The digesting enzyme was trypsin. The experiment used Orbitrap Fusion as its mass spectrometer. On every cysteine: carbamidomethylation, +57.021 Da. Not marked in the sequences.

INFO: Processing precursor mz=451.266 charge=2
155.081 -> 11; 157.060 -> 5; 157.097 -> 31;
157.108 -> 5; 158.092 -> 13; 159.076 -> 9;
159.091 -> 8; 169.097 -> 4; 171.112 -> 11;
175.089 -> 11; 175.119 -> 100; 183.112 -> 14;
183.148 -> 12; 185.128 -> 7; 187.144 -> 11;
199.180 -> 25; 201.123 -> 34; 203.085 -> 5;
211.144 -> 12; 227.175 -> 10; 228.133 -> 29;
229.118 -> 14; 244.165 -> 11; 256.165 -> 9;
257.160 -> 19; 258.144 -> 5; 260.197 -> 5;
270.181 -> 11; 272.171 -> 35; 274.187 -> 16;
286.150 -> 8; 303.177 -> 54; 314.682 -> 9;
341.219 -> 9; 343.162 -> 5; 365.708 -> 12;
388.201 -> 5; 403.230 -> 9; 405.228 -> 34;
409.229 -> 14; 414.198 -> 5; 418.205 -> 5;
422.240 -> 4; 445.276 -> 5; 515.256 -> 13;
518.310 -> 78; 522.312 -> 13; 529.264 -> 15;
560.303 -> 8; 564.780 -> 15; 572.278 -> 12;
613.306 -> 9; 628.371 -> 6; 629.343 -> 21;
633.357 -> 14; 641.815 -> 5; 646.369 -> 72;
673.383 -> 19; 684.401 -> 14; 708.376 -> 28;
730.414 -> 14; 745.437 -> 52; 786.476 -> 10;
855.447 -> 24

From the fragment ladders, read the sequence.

For the precursor at m/z 451.266 in charge state 2+, the neutral mass is 900.517 Da.

y series, reading in from the C-terminus, initial value water plus a proton (19.018):
y1 175.119: +156.101 = R
y2 274.187: +99.068 = V
y3 405.228: +131.041 = M
y4 518.310: +113.082 = L/I
y5 646.369: +128.059 = Q
y6 745.437: +99.068 = V
MH+ - last y ion: 156.09 = a gap (could be R, or G + V, in either order)

b-ion series, N-terminus onward, starting at 1.007 (a proton):
b? 157.097: +156.090 = a gap (could be R, or G + V, in either order)
b? 256.165: +99.068 = V

These singly charged ions give only part of the sequence: <156.090>VQLMVR. Mass does not tell L from I, so L stands for either.

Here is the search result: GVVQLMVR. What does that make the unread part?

The gap of 156.090 is GV, calculated 156.090.
The peptide's calculated mass is 900.522 Da.

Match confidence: 99%
Fragment assignments:
175.119: y1
518.310: y4
646.369: y5
745.437: y6
405.228: y3
157.097: b2
228.133: internal-VQ
629.343: y5-NH3
257.160: y2-NH3
274.187: y2
158.092: y1-NH3
256.165: b3
341.219: internal-VQL
388.201: y3-NH3
157.108: y1-H2O
Looks chimeric with: KVLGVFGELHPR, charge 3, m/z 451.27; its peaks: y2 272.171, y3 409.229, y4 522.312, y6 708.376, y7 855.447